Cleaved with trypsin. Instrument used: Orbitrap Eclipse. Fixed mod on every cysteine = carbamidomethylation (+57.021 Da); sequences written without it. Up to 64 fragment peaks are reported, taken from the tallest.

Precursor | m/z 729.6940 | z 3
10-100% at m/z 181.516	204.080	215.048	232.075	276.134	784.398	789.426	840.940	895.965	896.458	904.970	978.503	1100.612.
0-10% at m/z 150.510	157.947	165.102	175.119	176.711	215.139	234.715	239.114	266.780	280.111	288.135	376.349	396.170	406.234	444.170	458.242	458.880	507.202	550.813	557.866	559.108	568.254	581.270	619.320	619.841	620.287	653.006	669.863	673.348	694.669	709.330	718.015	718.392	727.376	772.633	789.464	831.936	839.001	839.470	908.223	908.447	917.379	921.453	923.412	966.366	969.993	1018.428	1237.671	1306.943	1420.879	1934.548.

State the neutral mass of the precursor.
The value is 2186.060 Da, the product of (m/z − 1.00728) and 3.

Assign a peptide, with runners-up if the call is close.
ACFQLNDTHPTIAVAELMR, probability 0.99

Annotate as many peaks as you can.
175.12 is y1, 204.08 is a2, 215.14 is internal-TI, 232.08 is b2, 239.11 is internal-TH, 276.13 is internal-FQ, 507.20 is b4, 550.81 is y10++, 619.32 is y5, 620.29 is b5, 669.86 is y12++, 718.39 is y6, 727.38 is y13++, 784.40 is y14++, 789.43 is y7, 831.94 is y15-H2O++, 840.94 is y15++, 895.97 is y16-H2O++, 896.46 is y16-NH3++, 904.97 is y16++, 969.99 is y17-NH3++, 978.50 is y17++, 1100.61 is y10, 1237.67 is y11

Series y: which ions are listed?
y1, y5, y6, y7, y10, y11, y12, y13, y14, y15, y16 and y17.